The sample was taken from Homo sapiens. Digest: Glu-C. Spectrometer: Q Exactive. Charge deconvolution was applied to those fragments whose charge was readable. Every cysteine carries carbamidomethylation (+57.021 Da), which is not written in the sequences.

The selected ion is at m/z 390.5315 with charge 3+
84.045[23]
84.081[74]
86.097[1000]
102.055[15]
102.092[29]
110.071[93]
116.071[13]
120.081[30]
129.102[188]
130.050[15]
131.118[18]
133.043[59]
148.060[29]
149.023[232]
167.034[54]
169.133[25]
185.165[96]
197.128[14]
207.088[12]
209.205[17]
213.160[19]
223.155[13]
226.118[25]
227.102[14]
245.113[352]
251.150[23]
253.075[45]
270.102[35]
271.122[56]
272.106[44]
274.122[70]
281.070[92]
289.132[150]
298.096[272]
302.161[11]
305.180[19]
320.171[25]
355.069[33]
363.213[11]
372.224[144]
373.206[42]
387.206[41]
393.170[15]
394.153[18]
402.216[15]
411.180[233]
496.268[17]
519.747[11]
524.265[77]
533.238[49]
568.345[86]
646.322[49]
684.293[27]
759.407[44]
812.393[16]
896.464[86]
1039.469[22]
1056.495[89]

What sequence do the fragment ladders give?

Precursor m/z 390.5315, charge 3+, neutral mass 1168.573 Da.

Beginning at water plus a proton (19.018), read the y ions from the C-terminus:
y1 148.060: +129.042 = E
y2 245.113: +97.053 = P
y3 373.206: +128.093 = K
y4 533.238: +160.032 = C(+57.02)
y5 646.322: +113.084 = L/I
y6 759.407: +113.085 = L/I
y7 896.464: +137.057 = H
y8 1056.495: +160.031 = C(+57.02)
Subtracting the last y ion from MH+: 113.08 = L/I

b ions: N-terminus first, starting mass one proton (1.007):
b2 274.122: +273.115 = a gap that could be C(+57.02) + L/I, or S + W
b3 411.180: +137.058 = H
b4 524.265: +113.085 = L/I

The sequence assigned to this spectrum is ICHLLCKPE, and its computed mass is 1168.573 Da. The ladders do not distinguish L from I.

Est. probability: 0.99
Annotated peaks:
mz,ion
84.045,Imm-E-H2O
84.081,Imm-K-NH3
86.097,Imm-L/I
102.055,Imm-E
110.071,Imm-H
130.050,y1-H2O
133.043,Imm-C(cam)
148.060,y1
223.155,internal HL-CO
227.102,y2-H2O
245.113,y2
251.150,internal HL
270.102,internal CH-CO
274.122,b2
289.132,internal CK
298.096,internal CH
373.206,y3
387.206,internal LLC
393.170,b3-H2O
402.216,internal LCK
411.180,b3
496.268,a4
519.747,y8-H2O++
524.265,b4
533.238,y4
646.322,y5
759.407,y6
896.464,y7
1039.469,y8-NH3
1056.495,y8